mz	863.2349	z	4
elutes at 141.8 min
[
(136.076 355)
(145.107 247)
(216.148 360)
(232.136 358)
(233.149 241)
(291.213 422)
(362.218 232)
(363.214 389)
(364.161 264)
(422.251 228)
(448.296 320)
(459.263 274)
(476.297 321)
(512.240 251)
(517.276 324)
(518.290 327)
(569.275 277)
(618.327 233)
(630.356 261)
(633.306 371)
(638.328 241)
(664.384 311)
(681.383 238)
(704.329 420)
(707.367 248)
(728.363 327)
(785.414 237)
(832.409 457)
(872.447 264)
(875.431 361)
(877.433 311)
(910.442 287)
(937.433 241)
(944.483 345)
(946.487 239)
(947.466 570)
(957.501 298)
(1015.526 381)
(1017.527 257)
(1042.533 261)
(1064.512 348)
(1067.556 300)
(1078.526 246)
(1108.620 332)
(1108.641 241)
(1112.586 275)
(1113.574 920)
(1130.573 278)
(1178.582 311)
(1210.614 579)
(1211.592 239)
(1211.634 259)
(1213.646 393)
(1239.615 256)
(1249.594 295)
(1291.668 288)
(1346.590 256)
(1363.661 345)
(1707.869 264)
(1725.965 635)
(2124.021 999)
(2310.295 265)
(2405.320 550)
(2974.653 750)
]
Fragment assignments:
y(1) +K[iTRAQ4plex]: 291.213
y(2) +M: 422.251
y(4) +LE: 664.384
y(7) +GK[iTRAQ4plex]D: 1108.620
y(24): 2974.653
b(1) +[iTRAQ4plex]-A: 216.148
b(2) +F: 363.214
b(3) +L: 476.297
y(16)-NH3 2+: 1067.556
a(3): 448.296
immonium Y: 136.076
intact tag: 145.107
Peptide call: [iTRAQ4plex]-AFLPGSLVDVRPVRDVAYLEGK[iTRAQ4plex]DLEMK[iTRAQ4plex]
Match confidence: strong
Lower-ranked matches: nothing close
Calculated mass: 3448.9118 Da
Intensity explained: 20%
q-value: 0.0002
Residues whose order the peaks leave open: P4-E20, G21-D23, L24-E25

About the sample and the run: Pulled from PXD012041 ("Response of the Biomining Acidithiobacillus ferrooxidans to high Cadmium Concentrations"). The sample was obtained from Acidithiobacillus ferrooxidans ATCC 53993. The sample: strain: ATCC 53993; material: cells; itraq mix: control (114), adapted to 100 mM CdSO4 (115), 60 min shock in 75 mM CdSO4 (116). Digested with trypsin. Instrument for these spectra: TripleTOF 5600.